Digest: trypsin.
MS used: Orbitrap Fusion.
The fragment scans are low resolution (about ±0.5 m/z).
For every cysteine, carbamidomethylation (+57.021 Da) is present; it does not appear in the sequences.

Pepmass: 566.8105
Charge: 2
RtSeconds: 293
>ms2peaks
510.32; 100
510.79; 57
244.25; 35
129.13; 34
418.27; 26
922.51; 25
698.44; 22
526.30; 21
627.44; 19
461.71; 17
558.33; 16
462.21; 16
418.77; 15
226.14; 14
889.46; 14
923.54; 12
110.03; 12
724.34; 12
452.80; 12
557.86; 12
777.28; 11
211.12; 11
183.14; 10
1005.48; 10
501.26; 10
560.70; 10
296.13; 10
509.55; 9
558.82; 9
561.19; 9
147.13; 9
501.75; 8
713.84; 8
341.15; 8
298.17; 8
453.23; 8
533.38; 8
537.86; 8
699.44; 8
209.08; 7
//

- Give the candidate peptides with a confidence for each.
  IPSHATPANPK 99%

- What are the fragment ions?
  H immonium (110.03) | y1-H2O+ (129.13) | y1+ (147.13) | a2+ (183.14) | b2+ (211.12) | y2-H2O+ (226.14) | y2+ (244.25) | b3+ (298.17) | y8++ or b4-NH3+ (418.27) | y9++ (461.71) | y10++ (510.32) | y5+ (526.30) | p-H2O++ (557.86) | y6+ (627.44) | y7+ (698.44) | y7+ isotope (699.44) | b9+ (889.46) | y9+ (922.51) | y9+ isotope (923.54)

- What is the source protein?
  RNA methyltransferase protein (Nmar_0810, A9A5J5), residues 90 to 100.

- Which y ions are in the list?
  y1, y2, y5, y6, y7, y9 and y10.